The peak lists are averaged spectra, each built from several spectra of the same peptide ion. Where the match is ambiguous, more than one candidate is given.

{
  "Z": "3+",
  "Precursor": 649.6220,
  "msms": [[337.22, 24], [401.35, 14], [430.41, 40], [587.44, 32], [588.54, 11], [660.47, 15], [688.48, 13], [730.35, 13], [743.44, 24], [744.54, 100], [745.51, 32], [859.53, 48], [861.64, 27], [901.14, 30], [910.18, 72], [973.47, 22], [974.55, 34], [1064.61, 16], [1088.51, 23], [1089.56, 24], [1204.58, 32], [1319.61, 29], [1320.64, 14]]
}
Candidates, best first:
1) KPESWDDDDDGTWKPR 99%
Modified residues: none; Theoretical neutral mass: 1945.8442 Da; Bonds covered: 8 of 15; Residues whose order the peaks leave open: E3-W5, G11-R16
Assignments:
337.22: b3-H2O
430.41: y7 2+
660.47: y11 2+
743.44: b6
744.54: y6
745.51: y6 13C
859.53: y7
861.64: y14 2+
901.14: y15-H2O 2+
910.18: y15 2+
973.47: b8
974.55: y8
1088.51: b9
1089.56: y9
1204.58: y10
1319.61: y11
1320.64: y11 13C

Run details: Organism(s): Zea mays. Ions fragmented via HCD. Expect fragment mass errors of up to 0.5 m/z.